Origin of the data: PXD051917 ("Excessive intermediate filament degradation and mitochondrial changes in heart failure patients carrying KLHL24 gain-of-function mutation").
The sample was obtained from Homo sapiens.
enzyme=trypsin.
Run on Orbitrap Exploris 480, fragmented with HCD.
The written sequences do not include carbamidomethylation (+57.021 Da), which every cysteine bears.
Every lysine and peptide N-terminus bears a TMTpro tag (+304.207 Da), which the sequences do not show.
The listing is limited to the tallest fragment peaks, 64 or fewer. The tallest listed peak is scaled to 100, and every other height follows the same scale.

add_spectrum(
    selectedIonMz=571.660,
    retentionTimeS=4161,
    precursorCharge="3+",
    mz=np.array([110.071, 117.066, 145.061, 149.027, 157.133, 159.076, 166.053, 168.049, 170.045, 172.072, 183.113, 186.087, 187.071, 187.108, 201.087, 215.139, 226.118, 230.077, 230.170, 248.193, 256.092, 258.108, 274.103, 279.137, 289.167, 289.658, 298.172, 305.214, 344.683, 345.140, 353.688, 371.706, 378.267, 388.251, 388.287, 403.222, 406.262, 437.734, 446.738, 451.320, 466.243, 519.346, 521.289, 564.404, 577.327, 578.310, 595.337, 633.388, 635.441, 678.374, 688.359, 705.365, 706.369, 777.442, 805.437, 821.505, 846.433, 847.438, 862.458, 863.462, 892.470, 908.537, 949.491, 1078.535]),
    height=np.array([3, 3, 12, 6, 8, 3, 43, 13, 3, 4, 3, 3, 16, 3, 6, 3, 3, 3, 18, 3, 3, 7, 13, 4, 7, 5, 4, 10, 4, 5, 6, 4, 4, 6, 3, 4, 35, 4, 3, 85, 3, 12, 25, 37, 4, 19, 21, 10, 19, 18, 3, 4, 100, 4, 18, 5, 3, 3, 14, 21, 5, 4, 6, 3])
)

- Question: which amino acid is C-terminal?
  K, that is, lysine.

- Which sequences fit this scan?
  * TDGQVSGEAIK: 0.99

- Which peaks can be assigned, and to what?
  451.320 y_1 +K | 564.404 y_2 +I | 635.441 y_3 +A | 821.505 y_5 +GE | 908.537 y_6 +S | 406.262 b_1 +T | 521.289 b_2 +D | 578.310 b_3 +G | 706.369 b_4 +Q | 805.437 b_5 +V | 892.470 b_6 +S | 949.491 b_7 +G | 1078.535 b_8 +E | 688.359 b_4-H2O | 378.267 a_1 | 678.374 a_4 | 777.442 a_5 | 117.066 SG-CO internal | 145.061 SG internal | 159.076 GE-CO internal | 186.087 GQ internal | 187.071 GE internal | 187.108 VS internal | 201.087 EA internal | 256.092 SGE-H2O internal | 258.108 GEA internal | 274.103 SGE internal | 345.140 SGEA internal | 305.214 intact tag

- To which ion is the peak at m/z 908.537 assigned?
  The signal at m/z 908.537 corresponds to y_6, namely the last 6 residues (SGEAIK), charge 1+.